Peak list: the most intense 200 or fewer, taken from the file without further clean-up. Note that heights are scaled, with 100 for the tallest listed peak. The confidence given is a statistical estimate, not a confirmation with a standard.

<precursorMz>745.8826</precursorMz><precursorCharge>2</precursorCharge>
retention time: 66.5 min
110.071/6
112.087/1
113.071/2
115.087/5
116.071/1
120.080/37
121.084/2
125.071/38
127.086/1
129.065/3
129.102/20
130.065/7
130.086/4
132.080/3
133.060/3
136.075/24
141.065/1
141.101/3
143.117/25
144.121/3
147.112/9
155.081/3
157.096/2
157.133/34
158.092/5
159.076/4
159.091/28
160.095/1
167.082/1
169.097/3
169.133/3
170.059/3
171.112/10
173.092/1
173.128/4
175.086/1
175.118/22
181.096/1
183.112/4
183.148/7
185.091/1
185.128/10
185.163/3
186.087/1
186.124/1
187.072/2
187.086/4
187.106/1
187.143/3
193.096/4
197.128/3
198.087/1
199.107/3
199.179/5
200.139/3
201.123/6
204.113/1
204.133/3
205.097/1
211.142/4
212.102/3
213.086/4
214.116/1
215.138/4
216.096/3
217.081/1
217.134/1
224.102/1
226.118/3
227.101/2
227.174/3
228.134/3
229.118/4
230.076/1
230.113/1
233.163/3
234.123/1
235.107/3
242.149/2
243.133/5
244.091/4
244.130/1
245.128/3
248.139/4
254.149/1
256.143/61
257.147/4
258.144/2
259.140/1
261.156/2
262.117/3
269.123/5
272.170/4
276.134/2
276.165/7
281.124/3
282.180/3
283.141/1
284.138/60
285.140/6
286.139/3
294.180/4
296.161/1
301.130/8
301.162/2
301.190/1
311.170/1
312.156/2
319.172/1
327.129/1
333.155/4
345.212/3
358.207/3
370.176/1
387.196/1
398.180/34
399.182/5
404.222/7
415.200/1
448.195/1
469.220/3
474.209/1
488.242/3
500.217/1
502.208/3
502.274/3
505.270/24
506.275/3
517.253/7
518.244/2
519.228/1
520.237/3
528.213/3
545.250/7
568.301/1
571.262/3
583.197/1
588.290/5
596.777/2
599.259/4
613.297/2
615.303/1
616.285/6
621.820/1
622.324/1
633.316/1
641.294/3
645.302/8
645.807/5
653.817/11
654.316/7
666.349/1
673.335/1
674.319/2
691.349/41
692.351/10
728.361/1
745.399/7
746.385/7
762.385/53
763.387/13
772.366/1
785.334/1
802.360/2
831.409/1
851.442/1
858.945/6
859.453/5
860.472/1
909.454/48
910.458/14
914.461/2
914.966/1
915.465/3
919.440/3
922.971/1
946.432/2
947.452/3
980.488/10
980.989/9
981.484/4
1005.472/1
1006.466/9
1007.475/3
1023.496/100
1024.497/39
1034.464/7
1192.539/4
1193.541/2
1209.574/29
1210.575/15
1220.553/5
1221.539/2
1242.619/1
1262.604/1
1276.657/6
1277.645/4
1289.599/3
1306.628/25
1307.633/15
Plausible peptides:
1. AIPWNFAWTQTR (high)
Mods: none
Elemental formula: C71H99N19O17
Share of listed intensity explained: 63%
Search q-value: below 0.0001
Source protein: phosphoenolpyruvate carboxylase (ptpepc2, F1SXA2)
Residues: 841-852
Measured neutral mass: 1489.751 Da
Order taken from the database: A1-I2
Assignments: 1023.496 y8 | 256.143 int PW-28 | 284.138 int PW | 762.385 y6 | 909.454 y7 | 691.349 y5 | 1024.497 y8 iso1 | 120.080 imm(F) | 398.180 int PWN | 157.133 a2 | 1209.574 y9 | 159.091 imm(W) | 1306.628 y10 | 505.270 y4 | 175.118 y1 | 1307.633 y10 iso1 | 1210.575 y9 iso1 | 910.458 y7 iso1 | 763.387 y6 iso1 | 653.817 y10^2 | 185.128 b2 | 692.351 y5 iso1 | 1006.466 y8-17 | 645.302 y10-17^2 | 301.130 int WN | 545.250 int PWNF | 276.165 y2 | 404.222 y3 | 654.316 y10^2 iso1 | 183.148 int IP-28 | 285.140 int PW iso1 | 616.285 int PWNFA | 645.807 y10-17^2 iso1 | 399.182 int PWN iso1 | 158.092 y1-17 | 257.147 int PW-28 iso1 | 211.142 int IP | 333.155 int NFA | 1192.539 y9-17 | 1289.599 y10-17 | 262.117 int NF | 1007.475 y8-17 iso1 | 506.275 y4 iso1 | 488.242 y4-17 | 212.102 int TQ-18 | 282.180 b3 | 802.360 int PWNFAW | 121.084 imm(F) iso1 | 596.777 y9-17^2 | 1193.541 y9-17 iso1 | 674.319 y5-17 | 230.113 int TQ | 259.140 y2-17 | 234.123 int NF-28 | 112.087 imm(R-17) | 160.095 imm(W) iso1 | 673.335 y5-18 | 448.195 int WNF | 387.196 y3-17

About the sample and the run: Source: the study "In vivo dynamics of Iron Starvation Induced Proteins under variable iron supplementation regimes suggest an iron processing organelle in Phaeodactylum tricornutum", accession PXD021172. The sample was sourced from Phaeodactylum tricornutum. The digesting enzyme was trypsin. Run on Q Exactive Plus.